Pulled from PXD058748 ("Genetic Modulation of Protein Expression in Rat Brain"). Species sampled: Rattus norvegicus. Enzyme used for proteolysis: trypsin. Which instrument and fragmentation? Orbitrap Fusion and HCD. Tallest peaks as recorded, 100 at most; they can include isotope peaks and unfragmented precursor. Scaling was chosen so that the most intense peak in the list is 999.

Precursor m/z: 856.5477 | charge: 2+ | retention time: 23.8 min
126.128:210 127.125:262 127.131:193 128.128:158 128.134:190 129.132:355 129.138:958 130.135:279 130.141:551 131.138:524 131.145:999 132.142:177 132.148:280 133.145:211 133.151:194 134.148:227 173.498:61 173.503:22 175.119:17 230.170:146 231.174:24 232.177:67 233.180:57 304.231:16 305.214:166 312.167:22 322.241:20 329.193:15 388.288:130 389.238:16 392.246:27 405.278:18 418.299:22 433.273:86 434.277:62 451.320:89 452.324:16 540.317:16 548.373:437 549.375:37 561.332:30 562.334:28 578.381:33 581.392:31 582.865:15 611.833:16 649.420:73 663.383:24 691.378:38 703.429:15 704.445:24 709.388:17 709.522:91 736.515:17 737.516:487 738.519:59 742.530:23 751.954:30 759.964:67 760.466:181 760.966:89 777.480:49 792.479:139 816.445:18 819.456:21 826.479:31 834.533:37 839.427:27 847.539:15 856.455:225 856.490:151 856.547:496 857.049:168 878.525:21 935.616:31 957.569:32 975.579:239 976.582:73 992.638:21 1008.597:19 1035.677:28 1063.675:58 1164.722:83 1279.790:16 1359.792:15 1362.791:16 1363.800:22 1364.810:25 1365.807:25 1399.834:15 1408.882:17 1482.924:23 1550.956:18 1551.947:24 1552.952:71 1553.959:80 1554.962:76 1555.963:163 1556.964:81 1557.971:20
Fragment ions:
ion	m/z
y1	451.320
y2	548.373
y3	649.420
y5	777.480
y6	878.525
y7	975.579
b1	737.516
b3	935.616
b4	992.638
b5	1063.675
b6	1164.722
b6(2+)	582.865
y4-17	703.429
y7-18	957.569
a1	709.522
a5	1035.677
parent-18(2+)	847.539
parent(2+)	856.547
cleaved tag	305.214
reporter ion	126.128
reporter ion	127.125
reporter ion	127.131
reporter ion	128.128
reporter ion	128.134
reporter ion	129.132
reporter ion	129.138
reporter ion	130.135
reporter ion	130.141
reporter ion	131.138
reporter ion	131.145
reporter ion	132.142
reporter ion	132.148
reporter ion	133.145
reporter ion	133.151
reporter ion	134.148
y1 iso1	452.324
y2 iso1	549.375
b1 iso1	738.519
parent(2+) iso1	857.049
y7 iso1	976.582
Best match: [TMTpro]-K[TMTpro]PTGATPK[TMTpro]
How sure: 0.99
PTMs: a TMTpro tag on the N-terminus, a TMTpro tag on K1 and a TMTpro tag on K8 | Formula: C59[13C]21H137N13[15N]6O20 | Calculated monoisotopic mass: 1711.0814 Da | Mass error: -0.3 ppm | Backbone bonds with an ion: 7 of 7 | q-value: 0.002 | Protein: Histone H1.5 (H1-5, D3ZBN0) | Organism: Rattus norvegicus